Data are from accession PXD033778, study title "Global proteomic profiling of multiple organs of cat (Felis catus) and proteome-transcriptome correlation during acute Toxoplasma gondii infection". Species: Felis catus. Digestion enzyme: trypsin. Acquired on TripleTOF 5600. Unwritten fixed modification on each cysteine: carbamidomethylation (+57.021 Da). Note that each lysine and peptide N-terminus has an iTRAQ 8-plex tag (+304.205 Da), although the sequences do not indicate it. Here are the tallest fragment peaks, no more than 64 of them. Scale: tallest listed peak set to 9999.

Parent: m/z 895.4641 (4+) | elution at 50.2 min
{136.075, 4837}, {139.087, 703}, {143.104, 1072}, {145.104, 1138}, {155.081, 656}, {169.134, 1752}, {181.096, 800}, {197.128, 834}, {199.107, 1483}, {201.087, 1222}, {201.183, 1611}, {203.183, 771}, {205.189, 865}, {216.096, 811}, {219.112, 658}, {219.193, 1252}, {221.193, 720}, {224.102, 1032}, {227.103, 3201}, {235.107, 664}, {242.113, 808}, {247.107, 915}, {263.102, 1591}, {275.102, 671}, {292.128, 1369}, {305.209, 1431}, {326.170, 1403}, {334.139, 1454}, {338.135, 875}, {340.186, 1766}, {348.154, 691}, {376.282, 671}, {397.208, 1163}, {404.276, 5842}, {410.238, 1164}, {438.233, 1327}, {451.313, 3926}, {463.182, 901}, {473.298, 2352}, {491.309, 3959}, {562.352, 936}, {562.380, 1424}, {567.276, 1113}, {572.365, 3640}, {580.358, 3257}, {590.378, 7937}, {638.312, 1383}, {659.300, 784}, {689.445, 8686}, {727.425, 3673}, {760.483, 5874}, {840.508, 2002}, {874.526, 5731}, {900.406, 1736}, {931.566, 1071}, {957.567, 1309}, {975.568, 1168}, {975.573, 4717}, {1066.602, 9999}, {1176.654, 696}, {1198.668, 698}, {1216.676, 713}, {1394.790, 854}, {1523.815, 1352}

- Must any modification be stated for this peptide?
  No.

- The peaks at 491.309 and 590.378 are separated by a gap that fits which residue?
  Delta = 99.069; match: valine (V) (residue mass 99.068).

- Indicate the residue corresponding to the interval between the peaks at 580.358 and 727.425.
  The step is 147.067; phenylalanine (F) has residue mass 147.068 and matches it.

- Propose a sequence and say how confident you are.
  VSVVANTPSGPVEAFDFAEYQPELFEK, probability 0.99

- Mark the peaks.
  y1 +K (451.313); y2 +E (580.358); y3 +F (727.425); y4 +L (840.508); y6 +PE (1066.602); b1 +V (404.276); b2 +S (491.309); b3 +V (590.378); b4 +V (689.445); b5 +A (760.483); b6 +N (874.526); b7 +T (975.573); b10 +PSG (1216.676); y2-H2O (562.352); y7-H2O (1176.654); b2-H2O (473.298); b3-H2O (572.365); b7-H2O (957.567); b10-H2O (1198.668); b12-H2O (1394.790); b13-H2O (1523.815); a1 (376.282); a3 (562.380); GP internal (155.081); PV-CO internal (169.134); TP-H2O internal (181.096); PV internal (197.128); TP internal (199.107); EA internal (201.087); NT internal (216.096); AF internal (219.112); PSG-H2O internal (224.102); PE internal (227.103); FD-CO internal (235.107); PSG internal (242.113); FD internal (263.102); YQ internal (292.128); PVE internal (326.170); AFD internal (334.139); PEL internal (340.186); EAF internal (348.154); PVEA internal (397.208); PSGPV internal (438.233); EAFD internal (463.182); PSGPVE internal (567.276); PVEAFD internal (659.300); immonium Y (136.075); cleaved tag (305.209)

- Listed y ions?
  y1, y2, y3, y4 and y6.